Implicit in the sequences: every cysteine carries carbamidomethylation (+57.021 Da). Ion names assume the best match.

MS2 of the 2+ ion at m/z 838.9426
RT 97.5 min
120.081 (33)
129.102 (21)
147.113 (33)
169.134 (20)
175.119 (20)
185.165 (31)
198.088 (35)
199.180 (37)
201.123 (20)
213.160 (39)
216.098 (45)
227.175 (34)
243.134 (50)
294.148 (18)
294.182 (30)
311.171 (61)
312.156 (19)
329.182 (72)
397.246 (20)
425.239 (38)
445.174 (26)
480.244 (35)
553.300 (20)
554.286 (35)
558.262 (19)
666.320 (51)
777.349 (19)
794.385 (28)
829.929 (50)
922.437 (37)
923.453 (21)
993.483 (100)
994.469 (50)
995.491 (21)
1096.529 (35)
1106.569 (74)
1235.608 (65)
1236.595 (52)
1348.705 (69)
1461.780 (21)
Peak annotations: 147.113 y1; 294.182 y2; 480.244 y4; 666.320 y5; 794.385 y6; 922.437 y7; 993.483 y8; 1106.569 y9; 1235.608 y10; 1348.705 y11; 1461.780 y12; 216.098 b2; 329.182 b3; 129.102 y1-H2O; 777.349 y6-NH3; 198.088 b2-H2O; 311.171 b3-H2O; 312.156 b3-NH3; 425.239 b4-NH3; 553.300 b5-H2O; 554.286 b5-NH3; 829.929 prec-H2O^2; 199.180 internal IL-CO; 201.123 internal SI; 227.175 internal IL; 243.134 internal LE; 120.081 Imm-F
Putative peptide: QSILELAQQWGEFK [high, 99%]
Modified residues: none
Chemical formula: C77H117N19O23
Monoisotopic mass: 1675.8570 Da
Error: +8.2 ppm
Bonds covered: 11 of 13
From protein: Branched-chain-amino-acid aminotransferase, cytosolic (Bcat1, P24288)
Organism: Mus musculus
Precursor neutral mass: 1675.871 Da
Residues the ladder does not order: Q1-S2, G11-E12

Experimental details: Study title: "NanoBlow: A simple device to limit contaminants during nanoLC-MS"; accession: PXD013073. Sample from Mus musculus. The study tests a simple gas-curtain device (NanoBlow) that keeps contaminant ions out of the mass spectrometer inlet during nanoLC-MS. A mouse brain tryptic digest was injected repeatedly at two peptide loads to follow contaminant build-up and peptide identifications over many injections. Sample conditions: material: brain tryptic digest; dose: 100 ng peptide injected. The protease used was trypsin. Instrument: Q Exactive (fragmentation by HCD).